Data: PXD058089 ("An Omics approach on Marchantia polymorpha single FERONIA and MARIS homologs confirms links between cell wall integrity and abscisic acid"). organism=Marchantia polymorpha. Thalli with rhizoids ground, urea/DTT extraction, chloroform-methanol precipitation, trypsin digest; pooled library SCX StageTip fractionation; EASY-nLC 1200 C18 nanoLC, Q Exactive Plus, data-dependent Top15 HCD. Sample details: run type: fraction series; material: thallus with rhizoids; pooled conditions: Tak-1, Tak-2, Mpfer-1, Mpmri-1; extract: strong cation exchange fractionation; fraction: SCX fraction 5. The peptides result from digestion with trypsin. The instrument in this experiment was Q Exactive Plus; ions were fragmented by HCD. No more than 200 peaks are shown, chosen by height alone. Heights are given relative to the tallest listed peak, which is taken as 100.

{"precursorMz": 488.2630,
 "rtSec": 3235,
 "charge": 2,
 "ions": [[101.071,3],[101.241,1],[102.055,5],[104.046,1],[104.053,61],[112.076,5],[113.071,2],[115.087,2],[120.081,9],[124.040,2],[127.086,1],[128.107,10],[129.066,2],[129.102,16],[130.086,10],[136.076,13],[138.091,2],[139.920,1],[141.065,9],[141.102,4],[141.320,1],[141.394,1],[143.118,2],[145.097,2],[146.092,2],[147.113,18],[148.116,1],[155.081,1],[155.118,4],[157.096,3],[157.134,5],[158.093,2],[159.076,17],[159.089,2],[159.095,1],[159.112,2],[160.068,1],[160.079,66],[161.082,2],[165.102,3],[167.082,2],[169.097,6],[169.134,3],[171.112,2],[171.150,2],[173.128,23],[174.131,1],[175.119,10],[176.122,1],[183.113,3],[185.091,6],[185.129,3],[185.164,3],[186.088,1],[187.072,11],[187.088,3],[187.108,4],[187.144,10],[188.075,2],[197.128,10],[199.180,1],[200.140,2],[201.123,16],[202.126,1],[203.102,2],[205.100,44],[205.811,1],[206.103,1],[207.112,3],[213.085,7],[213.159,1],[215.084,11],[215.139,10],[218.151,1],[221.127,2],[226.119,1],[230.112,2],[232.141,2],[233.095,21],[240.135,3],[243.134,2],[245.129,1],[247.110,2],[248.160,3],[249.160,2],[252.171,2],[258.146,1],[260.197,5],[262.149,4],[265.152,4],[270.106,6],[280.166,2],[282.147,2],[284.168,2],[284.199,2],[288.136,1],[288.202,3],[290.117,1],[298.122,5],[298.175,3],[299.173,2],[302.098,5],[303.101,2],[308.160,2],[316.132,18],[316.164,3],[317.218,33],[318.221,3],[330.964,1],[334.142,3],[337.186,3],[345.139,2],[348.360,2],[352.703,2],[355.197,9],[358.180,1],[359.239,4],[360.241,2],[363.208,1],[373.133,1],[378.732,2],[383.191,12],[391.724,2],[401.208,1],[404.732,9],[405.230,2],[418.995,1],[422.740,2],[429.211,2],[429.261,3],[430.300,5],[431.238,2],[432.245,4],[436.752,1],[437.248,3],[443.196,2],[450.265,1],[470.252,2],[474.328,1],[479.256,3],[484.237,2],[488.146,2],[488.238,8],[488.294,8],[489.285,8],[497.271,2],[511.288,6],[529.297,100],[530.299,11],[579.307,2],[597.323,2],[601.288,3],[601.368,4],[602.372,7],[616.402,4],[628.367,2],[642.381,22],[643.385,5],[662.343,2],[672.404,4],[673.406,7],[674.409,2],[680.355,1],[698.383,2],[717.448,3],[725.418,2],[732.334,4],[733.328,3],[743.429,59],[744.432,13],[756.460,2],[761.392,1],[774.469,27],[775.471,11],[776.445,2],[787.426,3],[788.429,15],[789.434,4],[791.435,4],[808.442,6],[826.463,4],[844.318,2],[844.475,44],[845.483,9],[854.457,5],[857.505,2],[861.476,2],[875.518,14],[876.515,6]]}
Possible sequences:
* MTTLPN[Deamidated]GLK: 99%
Mods: deamidation on N6
Calculated mass: 974.5107 Da
Precursor mass error: +0.8 ppm
Intensity explained: 49%
Backbone bonds with an ion: 8 of 8
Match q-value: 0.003
Organism: Marchantia polymorpha
Residues whose order the peaks leave open: none
Explained peaks: y5 = 529.297, M immonium = 104.053, y7 = 743.429, a2 = 205.100, y8 = 844.475, y3 = 317.218, y6 = 642.381, b2 = 233.095, y1 = 147.113, b3-H2O = 316.132, y1-H2O = 129.102, y7 isotope = 744.432, internal LPN[Deamidated]G = 383.191, b2-H2O = 215.084, y5 isotope = 530.299, internal TL-H2O = 197.128, internal TL = 215.139, y1-NH3 = 130.086, internal TL-CO = 187.144, y8 isotope = 845.483, internal PN[Deamidated] = 213.085, internal PN[Deamidated]-CO = 185.091, internal PN[Deamidated]G = 270.106, y2 = 260.197, y6 isotope = 643.385, y8-H2O = 826.463, y4 = 432.245, y5++ = 265.152, y3 isotope = 318.221, b3 = 334.142, prec-H2O++ = 479.256, internal GL-CO = 143.118, internal TT = 203.102, internal GL = 171.112, y7-H2O = 725.418, y8++ = 422.740, y1 isotope = 148.116, a2 isotope = 206.103